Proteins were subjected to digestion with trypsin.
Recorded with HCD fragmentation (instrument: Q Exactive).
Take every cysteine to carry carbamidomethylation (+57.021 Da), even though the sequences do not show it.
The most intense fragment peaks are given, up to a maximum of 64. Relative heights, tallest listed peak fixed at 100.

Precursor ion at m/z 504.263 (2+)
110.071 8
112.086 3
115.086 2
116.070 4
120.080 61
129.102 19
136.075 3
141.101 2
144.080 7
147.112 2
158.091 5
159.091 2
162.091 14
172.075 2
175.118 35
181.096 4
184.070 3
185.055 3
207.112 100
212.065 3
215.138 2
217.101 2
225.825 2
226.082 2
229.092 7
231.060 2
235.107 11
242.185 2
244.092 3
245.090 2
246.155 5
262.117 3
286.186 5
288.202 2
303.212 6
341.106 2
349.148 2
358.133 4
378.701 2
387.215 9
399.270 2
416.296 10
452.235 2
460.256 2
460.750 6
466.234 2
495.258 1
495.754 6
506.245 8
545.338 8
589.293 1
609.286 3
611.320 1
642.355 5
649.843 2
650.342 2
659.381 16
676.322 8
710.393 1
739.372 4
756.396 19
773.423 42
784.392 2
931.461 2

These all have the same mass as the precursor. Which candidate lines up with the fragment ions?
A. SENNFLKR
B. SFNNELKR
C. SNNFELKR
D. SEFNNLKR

Option B: SFNNELKR. How many b and y ions does each candidate match? 4 for A, 10 for B, 5 for C and 4 for D.

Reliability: very high, 99%
Fragment ions: y1+ (175.118) | y2+ (303.212) | y3+ (416.296) | y4+ (545.338) | y5+ (659.381) | y6+ (773.423) | y6++ (387.215) | y7++ (460.750) | b2+ (235.107) | b3+ (349.148) | y1-NH3+ (158.091) | y2-NH3+ (286.186) | y3-NH3+ (399.270) | y5-NH3+ (642.355) | y6-NH3+ (756.396) | y6-NH3++ (378.701) | y7-NH3++ (452.235) | a2+ (207.112) | precursor-H2O++ (495.258) | precursor-NH3++ (495.754) | internal-NE-H2O (226.082) | internal-NN (229.092) | internal-LK (242.185) | internal-NE (244.092) | internal-FN (262.117) | internal-NNE (358.133) | Imm-R-NH3 (112.086) | Imm-F (120.080)